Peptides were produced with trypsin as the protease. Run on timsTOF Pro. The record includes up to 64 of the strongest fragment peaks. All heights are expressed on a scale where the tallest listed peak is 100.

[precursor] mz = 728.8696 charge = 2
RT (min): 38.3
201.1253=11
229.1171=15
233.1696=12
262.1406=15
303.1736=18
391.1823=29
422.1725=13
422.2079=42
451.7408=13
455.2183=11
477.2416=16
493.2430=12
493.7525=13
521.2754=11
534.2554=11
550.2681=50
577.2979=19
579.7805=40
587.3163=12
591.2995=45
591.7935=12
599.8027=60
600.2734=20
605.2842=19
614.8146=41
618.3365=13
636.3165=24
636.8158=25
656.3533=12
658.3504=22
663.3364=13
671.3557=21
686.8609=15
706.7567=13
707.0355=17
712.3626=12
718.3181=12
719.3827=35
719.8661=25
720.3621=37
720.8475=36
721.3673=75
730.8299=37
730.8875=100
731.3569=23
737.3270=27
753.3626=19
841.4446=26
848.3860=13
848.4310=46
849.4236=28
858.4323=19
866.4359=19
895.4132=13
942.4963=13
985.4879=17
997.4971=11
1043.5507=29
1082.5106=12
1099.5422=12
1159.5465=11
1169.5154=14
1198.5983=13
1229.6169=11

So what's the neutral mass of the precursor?
1455.725 Da, i.e. (m/z − 1.00728) × 2.

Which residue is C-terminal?
Lysine, i.e. K.

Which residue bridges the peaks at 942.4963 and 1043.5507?
gap=101.0544; residue=threonine (T); residue mass=101.0477

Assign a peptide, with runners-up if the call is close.
  DLGQTTHLSLEDK (secure, 99%)

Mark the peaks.
201.1253 a2, 229.1171 b2, 262.1406 y2, 391.1823 y3, 477.2416 b9 2+, 577.2979 y10-H2O 2+, 591.2995 y5, 614.8146 y11 2+, 671.3557 y12 2+, 719.8661 p-H2O 2+, 720.3621 p-NH3 2+, 753.3626 b7, 841.4446 y7, 848.4310 b8-H2O, 849.4236 b8-NH3, 866.4359 b8, 942.4963 y8, 1043.5507 y9

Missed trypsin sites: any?
Count: 0.

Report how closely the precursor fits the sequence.
From the calculated m/z, 728.8675, an error of +2.8 ppm follows.